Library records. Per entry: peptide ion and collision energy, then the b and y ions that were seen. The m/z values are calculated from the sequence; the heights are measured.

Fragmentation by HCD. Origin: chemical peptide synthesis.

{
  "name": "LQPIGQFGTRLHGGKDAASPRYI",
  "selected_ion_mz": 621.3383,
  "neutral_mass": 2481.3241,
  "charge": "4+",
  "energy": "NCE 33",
  "mz_values": [132.1019,242.1499,339.2027,510.7773,548.3191,566.9727,567.7988,615.9955,635.3511,677.6888,678.0289,706.3882,715.3835,747.7344,777.4254,784.4171,784.4352,821.4446,849.9553,892.4523,923.4896,924.4974,987.5189,1016.0296,1016.5398,1020.5472,1072.5717,1077.5687,1134.5902],
  "intensity_values": [6,31,2,2,7,2,5,4,8,29,38,7,11,100,13,2,2,2,14,10,18,6,4,51,50,2,11,3,4],
  "annotation": ["y1","b2","b3","y9^2+","y4","y16^3+","y11^2+","y17^3+","y5","y19^3+","b20^3+","y6","y20^3+","y21^3+","y7","b22^3+","b7","y15^2+","y16^2+","y8","y17^2+","b18^2+","y18^2+","y19^2+","b20^2+","y9","y20^2+","y10","y11"]
}

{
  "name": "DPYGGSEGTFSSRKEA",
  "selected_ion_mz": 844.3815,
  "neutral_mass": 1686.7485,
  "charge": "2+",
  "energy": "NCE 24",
  "mz_values": [213.0870,347.1925,376.1503,433.1718,490.1932,503.2936,577.2253,590.3256,599.7886,628.2993,656.8101,677.3577,706.2679,735.3364,738.3417,763.2893,786.8681,799.8577,824.4261,864.3370,925.4738,982.4952,1111.5378,1198.5698,1255.5913,1312.6128],
  "intensity_values": [3,1,3,2,2,1,2,1,1,2,6,3,2,3,10,1,100,7,3,1,1,6,2,1,1,4],
  "annotation": ["b2","y3","b3","b4","b5","y4","b6","y5","y11^2+","y12^2+","y13^2+","y6","b7","b14^2+","y14^2+","b8","y15^2+","b15^2+","y7","b9","y8","y9","y10","y11","y12","y13"]
}

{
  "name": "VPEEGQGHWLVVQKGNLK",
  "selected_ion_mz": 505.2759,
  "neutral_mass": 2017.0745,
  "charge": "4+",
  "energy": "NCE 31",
  "mz_values": [147.1128,197.1284,260.1969,280.1818,344.2110,393.7452,417.6907,431.2613,443.2794,460.2700,499.8215,510.7303,521.9633,559.3562,564.9775,567.2723,592.8611,607.9917,616.8066,640.3427,687.4148,689.9013,782.4413,786.4832,846.9626,885.5516,911.4839,998.6357,1133.5375,1184.7150],
  "intensity_values": [54,21,6,6,4,8,5,47,7,6,9,6,10,32,25,64,24,25,15,100,32,20,27,31,26,29,25,16,5,7],
  "annotation": ["y1","b2","y2","y5^2+","y6^2+","y7^2+","b8^2+","y4","y8^2+","y12^3+","y9^2+","b9^2+","y14^3+","y5","y15^3+","b10^2+","y10^2+","y16^3+","b11^2+","y17^3+","y6","y12^2+","y14^2+","y7","y15^2+","y8","y16^2+","y9","b10","y10"]
}

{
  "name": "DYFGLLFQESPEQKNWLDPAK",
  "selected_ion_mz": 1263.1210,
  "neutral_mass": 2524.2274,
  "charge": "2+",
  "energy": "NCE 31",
  "mz_values": [147.1128,218.1499,279.0975,315.2027,426.1660,430.2296,483.1874,543.3137,596.2715,663.3461,709.3555,729.3930,835.4127,843.4359,856.4240,908.9468,965.4889,971.5309,984.4825,1022.0309,1050.5416,1113.5251,1124.0758,1205.6075,1325.6848,1412.7168,1541.7594,1669.8180,1816.8865,1929.9705],
  "intensity_values": [11,8,15,100,10,23,49,9,44,3,21,9,3,14,9,10,9,10,4,4,6,4,8,2,31,25,14,8,13,3],
  "annotation": ["y1","y2","b2","y3","b3","y4","b4","y5","b5","y11^2+","b6","y6","y14^2+","y7","b7","y15^2+","y16^2+","y8","b8","y17^2+","y18^2+","b9","y19^2+","y20^2+","y11","y12","y13","y14","y15","y16"]
}